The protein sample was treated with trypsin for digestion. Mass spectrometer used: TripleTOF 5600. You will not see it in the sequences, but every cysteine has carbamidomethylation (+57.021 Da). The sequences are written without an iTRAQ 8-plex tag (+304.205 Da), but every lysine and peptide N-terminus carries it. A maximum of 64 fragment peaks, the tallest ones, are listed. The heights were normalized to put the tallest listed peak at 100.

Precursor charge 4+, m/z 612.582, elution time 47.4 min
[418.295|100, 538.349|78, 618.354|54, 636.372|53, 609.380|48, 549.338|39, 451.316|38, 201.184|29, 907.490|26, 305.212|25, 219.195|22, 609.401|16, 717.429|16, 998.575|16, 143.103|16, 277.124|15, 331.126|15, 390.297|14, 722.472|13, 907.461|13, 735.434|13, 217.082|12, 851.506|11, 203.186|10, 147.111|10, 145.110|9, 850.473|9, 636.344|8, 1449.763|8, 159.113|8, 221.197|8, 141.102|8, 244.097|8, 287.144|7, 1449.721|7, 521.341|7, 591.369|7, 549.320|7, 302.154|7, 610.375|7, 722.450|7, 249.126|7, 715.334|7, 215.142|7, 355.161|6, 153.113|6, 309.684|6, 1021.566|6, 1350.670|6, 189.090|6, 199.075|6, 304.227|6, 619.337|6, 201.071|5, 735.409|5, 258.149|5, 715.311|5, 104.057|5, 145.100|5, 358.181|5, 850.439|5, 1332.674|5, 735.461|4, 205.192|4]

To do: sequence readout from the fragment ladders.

Precursor neutral mass is 2446.299 Da (m/z 612.582, charge state 4+).

y fragments, read from the C-terminus, starting with one water and one proton (19.018):
y1 451.316: +432.298 = K(+304.21)
y2 538.349: +87.033 = S
y3 609.380: +71.031 = A
y4 722.472: +113.092 = L/I
y5 851.506: +129.034 = E
y6 998.575: +147.069 = F
Difference between MH+ and the last y ion: 1448.73 = a gap, not read here

b ladder from the N-terminus, baseline proton = 1.007:
b1 418.295: +417.288 = L/I with the terminal +304.21
b2 549.338: +131.043 = M
b3 636.372: +87.034 = S
b4 735.434: +99.062 = V
b5 850.473: +115.039 = perhaps D
b6 907.490: +57.017 = G
b 1449.763: +542.273 = a gap, not read here

Reading, N- to C-terminus: LMSV(115.039 Da)G(542.273 Da)FELASK (unresolved stretches are given as masses). Leu and Ile weigh the same, so both are written L.

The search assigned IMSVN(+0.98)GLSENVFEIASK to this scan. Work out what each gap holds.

115.039 = N(+0.98) (calculated 115.027)
542.273 = LSENV (calculated 542.270)
The peptide's calculated mass is 2446.324 Da.

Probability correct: 98%
Ion assignments:
mz,ion
217.082,SE internal
305.212,whole tag
331.126,SEN internal
390.297,a1
418.295,b1
451.316,y1
521.341,a2
538.349,y2
549.338,b2
591.369,y3-H2O
609.380,y3
618.354,b3-H2O
636.372,b3
717.429,b4-H2O
722.472,y4
735.434,b4
850.473,b5
851.506,y5
907.490,b6
998.575,y6
1332.674,b10-H2O
1350.670,b10
1449.763,b11